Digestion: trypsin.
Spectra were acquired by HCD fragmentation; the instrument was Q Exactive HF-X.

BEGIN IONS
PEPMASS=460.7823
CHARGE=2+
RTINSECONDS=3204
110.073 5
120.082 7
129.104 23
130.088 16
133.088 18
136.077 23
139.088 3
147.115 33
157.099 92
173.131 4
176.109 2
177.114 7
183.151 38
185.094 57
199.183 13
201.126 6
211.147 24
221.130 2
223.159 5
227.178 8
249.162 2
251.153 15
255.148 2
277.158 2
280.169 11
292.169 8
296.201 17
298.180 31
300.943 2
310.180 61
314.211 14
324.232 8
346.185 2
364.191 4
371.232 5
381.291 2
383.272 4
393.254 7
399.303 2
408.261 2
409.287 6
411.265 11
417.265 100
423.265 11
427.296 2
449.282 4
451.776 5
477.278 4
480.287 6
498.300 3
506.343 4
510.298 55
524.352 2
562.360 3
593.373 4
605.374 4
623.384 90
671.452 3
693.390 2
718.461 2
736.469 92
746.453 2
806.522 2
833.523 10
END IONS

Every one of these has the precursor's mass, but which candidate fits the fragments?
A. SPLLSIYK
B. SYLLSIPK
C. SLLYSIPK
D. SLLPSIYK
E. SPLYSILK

A
Count the b and y ions that match: 12 for A, 5 for B, 6 for C, 10 for D and 7 for E.

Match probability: 99%
Labelled peaks: y7++ = 417.265; y6 = 736.469; a2 = 157.099; y5 = 623.384; y2 = 310.180; b2 = 185.094; y4 = 510.298; int PL-CO = 183.151; y1 = 147.115; b3 = 298.180; int PL = 211.147; imm Y = 136.077; y1-H2O = 129.104; int LLS-H2O = 296.201; y1-NH3 = 130.088; int LLS = 314.211; int LL-CO = 199.183; b3-H2O = 280.169; y3 = 423.265; b4 = 411.265; y7 = 833.523; y2-H2O = 292.169; int LL = 227.178; int PLL = 324.232; b4-H2O = 393.254; int LS = 201.126; b5-H2O = 480.287; precursor-H2O++ = 451.776; a4 = 383.272; int LS-CO = 173.131; int SIY = 364.191; int LSIY = 477.278; b6-H2O = 593.373; y5-H2O = 605.374; b5 = 498.300; int IY-CO = 249.162; int LLSI = 427.296; int PLLSI = 524.352; y6-H2O = 718.461; int IY = 277.158; y7-H2O++ = 408.261